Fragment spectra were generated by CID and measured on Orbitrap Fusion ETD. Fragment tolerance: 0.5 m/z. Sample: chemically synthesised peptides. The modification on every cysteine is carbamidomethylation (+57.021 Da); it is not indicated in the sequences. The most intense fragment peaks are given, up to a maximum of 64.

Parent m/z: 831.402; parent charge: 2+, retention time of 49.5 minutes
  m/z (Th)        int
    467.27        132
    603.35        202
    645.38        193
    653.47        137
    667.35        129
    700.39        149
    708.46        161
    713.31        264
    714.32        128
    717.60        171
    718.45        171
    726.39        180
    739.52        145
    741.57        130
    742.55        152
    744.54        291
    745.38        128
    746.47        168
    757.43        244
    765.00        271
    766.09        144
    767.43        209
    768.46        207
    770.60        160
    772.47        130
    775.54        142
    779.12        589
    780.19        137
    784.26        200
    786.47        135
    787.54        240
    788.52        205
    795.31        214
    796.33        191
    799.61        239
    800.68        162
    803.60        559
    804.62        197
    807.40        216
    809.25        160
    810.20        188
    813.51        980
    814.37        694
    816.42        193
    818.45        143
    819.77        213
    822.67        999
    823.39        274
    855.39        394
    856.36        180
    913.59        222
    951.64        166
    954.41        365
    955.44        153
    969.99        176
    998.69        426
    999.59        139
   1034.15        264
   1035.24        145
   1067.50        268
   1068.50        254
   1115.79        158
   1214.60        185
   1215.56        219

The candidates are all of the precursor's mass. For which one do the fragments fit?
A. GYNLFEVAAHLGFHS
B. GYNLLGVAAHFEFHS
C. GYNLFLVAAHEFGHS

Answer: C, GYNLFLVAAHEFGHS.

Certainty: 0.90
What each peak is:
- y6+, 713.31
- y7+, 784.26
- y8+, 855.39
- y9+, 954.41
- y10+, 1067.50
- y11+, 1214.60
- b6+, 708.46
- b7+, 807.40
- b11+, 1215.56
- b14++, 779.12
- prec-H2O++, 822.67
- y6+ isotope, 714.32
- y8+ isotope, 856.36
- y9+ isotope, 955.44